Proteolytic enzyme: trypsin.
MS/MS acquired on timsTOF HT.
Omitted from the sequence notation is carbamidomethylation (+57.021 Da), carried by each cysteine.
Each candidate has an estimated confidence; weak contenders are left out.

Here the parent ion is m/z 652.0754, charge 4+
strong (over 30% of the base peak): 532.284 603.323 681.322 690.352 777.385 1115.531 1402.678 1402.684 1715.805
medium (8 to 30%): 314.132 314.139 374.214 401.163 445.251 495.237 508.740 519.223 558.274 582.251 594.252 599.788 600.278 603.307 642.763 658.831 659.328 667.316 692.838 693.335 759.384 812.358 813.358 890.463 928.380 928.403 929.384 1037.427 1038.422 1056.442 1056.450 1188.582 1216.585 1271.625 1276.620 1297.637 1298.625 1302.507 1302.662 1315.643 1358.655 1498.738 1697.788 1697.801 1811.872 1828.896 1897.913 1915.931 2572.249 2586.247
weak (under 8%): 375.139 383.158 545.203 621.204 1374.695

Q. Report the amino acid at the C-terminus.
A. R = arginine.

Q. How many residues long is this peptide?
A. The peptide is 24 residues long.

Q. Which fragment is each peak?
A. 374.214 [y3 +AQR], 445.251 [y4 +A], 532.284 [y5 +S], 603.323 [y6 +A], 690.352 [y7 +S], 777.385 [y8 +S], 890.463 [y9 +L], 667.316 [b6], 508.740 [b8++ +YW], 1115.531 [b9 +V], 558.274 [b9++], 1216.585 [b10 +T], 1315.643 [b11 +V], 1402.678 [b12 +S], 1715.805 [b15 +PTD], 1828.896 [b16 +L], 1915.931 [b17 +S], 759.384 [y8-H2O], 812.358 [b7-H2O], 813.358 [b7-NH3], 599.788 [b10-H2O++], 600.278 [b10-NH3++], 1297.637 [b11-H2O], 1298.625 [b11-NH3], 692.838 [b12-H2O++], 693.335 [b12-NH3++], 1697.788 [b15-H2O], 1811.872 [b16-NH3], 1897.913 [b17-H2O], 1188.582 [a10]

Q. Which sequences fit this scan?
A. {"KEQSGHYWVTVSPTDLSSASAAQR": "almost certain, 99%"}

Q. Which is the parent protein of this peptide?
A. Uncharacterized protein (A0A6M4B9Q4, Pseudomonas phage), residues 4 to 27.

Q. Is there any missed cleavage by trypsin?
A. Count: 1. Location: after K1.